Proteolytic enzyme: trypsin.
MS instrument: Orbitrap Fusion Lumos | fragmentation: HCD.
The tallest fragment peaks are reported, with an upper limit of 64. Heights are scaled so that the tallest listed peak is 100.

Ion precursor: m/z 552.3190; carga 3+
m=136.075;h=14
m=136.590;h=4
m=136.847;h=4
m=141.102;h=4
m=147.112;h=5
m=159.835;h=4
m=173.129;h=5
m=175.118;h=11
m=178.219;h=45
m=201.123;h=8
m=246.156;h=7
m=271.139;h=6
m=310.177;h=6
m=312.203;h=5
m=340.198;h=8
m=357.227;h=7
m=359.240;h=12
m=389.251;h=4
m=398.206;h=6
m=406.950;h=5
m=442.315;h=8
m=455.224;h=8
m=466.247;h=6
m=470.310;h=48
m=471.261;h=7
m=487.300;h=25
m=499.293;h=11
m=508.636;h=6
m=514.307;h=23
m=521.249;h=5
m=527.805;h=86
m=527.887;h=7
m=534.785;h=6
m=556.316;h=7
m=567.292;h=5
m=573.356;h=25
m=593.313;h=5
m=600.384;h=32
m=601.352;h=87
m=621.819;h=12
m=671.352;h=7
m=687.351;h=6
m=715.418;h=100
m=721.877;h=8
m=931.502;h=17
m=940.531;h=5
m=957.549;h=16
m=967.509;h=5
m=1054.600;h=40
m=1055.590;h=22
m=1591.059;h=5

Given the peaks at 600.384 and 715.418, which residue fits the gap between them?
The residue matching the gap of 115.034 is aspartate (D), residue mass 115.027.

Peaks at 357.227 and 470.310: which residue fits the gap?
The step is 113.083; leucine or isoleucine (L/I) has residue mass 113.084 and matches it.

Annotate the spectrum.
m/z 175.118: y1
m/z 246.156: y2
m/z 359.240: y3
m/z 487.300: y4
m/z 600.384: y5
m/z 715.418: y6
m/z 957.549: y7
m/z 1054.600: y8
m/z 527.805: y8^2+
m/z 357.227: b3
m/z 470.310: b4
m/z 601.352: b5
m/z 940.531: b7
m/z 340.198: b3-NH3
m/z 442.315: a4
m/z 573.356: a5
m/z 173.129: internal VT-CO
m/z 201.123: internal VT
m/z 455.224: internal PK[GG]D

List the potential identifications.
RVTIMPK[GG]DIQLAR (99%)

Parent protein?
Histone H3.3 (H3-3A, P84243), residues 117 to 129; the same sequence is also encoded elsewhere (other genes: 4).